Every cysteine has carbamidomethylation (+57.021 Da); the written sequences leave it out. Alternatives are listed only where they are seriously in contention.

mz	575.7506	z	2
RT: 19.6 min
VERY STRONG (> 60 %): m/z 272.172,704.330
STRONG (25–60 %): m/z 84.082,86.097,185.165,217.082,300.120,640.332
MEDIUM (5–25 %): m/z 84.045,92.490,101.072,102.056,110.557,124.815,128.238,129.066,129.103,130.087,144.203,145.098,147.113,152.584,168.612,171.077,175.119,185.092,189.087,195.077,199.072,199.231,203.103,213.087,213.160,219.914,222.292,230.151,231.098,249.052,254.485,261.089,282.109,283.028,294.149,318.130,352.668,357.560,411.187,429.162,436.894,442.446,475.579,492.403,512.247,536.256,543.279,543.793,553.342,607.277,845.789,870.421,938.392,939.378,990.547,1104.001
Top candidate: TDTEPPTDM(+15.99)K (high)
Modified residues: oxidation on M9 | Chemical formula: C46H75N11O21S | Calculated mass: 1149.4860 Da | Matched intensity: 48% | Cleavages seen: 6 of 9 | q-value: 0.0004 | Protein: Fibronectin (FN1, A0A671XRQ1) | Residues whose order the peaks leave open: T1-D2, P6-D8
Peak labels: 147.113 (y1) | 294.149 (y2) | 607.277 (y5) | 704.330 (y6) | 352.668 (y6^2+) | 217.082 (b2) | 318.130 (b3) | 129.103 (y1-H2O) | 130.087 (y1-NH3) | 230.151 (y2-CH4SO) | 543.279 (y5-CH4SO) | 640.332 (y6-CH4SO) | 870.421 (y8-CH4SO) | 199.072 (b2-H2O) | 300.120 (b3-H2O) | 429.162 (b4-H2O) | 189.087 (a2) | 411.187 (int PPTD) | 84.045 (immonium E-H2O) | 84.082 (immonium K-NH3) | 102.056 (immonium E)

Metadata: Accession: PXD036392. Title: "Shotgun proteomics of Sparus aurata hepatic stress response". Sample: Sparus aurata. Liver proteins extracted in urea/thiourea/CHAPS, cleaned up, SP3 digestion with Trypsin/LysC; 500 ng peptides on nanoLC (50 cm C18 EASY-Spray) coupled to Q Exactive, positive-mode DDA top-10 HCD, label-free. Proteolytic enzyme: trypsin. MS instrument: Q Exactive.